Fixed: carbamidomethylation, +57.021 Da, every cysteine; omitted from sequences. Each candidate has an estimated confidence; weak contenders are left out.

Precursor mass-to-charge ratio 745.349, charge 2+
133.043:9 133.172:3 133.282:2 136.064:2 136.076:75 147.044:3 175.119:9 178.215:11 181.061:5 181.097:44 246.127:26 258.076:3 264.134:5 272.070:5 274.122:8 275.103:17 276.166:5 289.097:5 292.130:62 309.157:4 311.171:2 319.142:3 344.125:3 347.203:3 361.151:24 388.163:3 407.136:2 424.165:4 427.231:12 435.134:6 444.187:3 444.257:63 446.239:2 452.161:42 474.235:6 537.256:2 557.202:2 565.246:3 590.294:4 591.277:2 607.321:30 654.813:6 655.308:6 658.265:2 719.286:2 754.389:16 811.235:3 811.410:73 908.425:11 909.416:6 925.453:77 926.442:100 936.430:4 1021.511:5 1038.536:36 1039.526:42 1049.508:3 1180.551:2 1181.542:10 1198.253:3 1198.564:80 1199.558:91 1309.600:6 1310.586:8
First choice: YQCINGFYPATR
Reliability: high
Other candidates: -
Mods: only the fixed ones; Calculated monoisotopic mass: 1488.6820 Da; Precursor neutral mass: 1488.683 Da; Residues whose order the peaks leave open: Y1-Q2
Annotation:
- 1199.558: y10 isotope
- 1198.564: y10
- 925.453: y8
- 136.076: Y immonium
- 811.410: y7
- 444.257: y4
- 292.130: b2
- 452.161: b3
- 1038.536: y9
- 607.321: y5
- 275.103: b2-NH3
- 754.389: y6
- 427.231: y4-NH3
- 908.425: y8-NH3
- 1181.542: y10-NH3
- 133.043: C(cam) immonium
- 175.119: y1
- 274.122: b2-H2O
- 435.134: b3-NH3
- 655.308: y11-NH3++
- 654.813: y11-H2O++
- 1309.600: y11-NH3
- 276.166: y2
- 289.097: QC internal
- 1021.511: y9-NH3
- 264.134: a2
- 590.294: y5-NH3
- 424.165: a3
- 388.163: CIN internal
- 347.203: y3
- 565.246: b4
- 319.142: NGF internal
- 591.277: y10-NH3++
- 719.286: b6-NH3
- 1180.551: y10-H2O

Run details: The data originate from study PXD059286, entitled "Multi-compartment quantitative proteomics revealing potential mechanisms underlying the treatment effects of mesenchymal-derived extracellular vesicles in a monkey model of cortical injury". organism=Macaca mulatta. Recorded for this sample: material: depleted plasma; health: cortical injury of primary motor cortex; time: 14 days after injury (before second infusion). Digestion was done with trypsin. How were the spectra acquired? On Orbitrap Fusion Lumos, using HCD.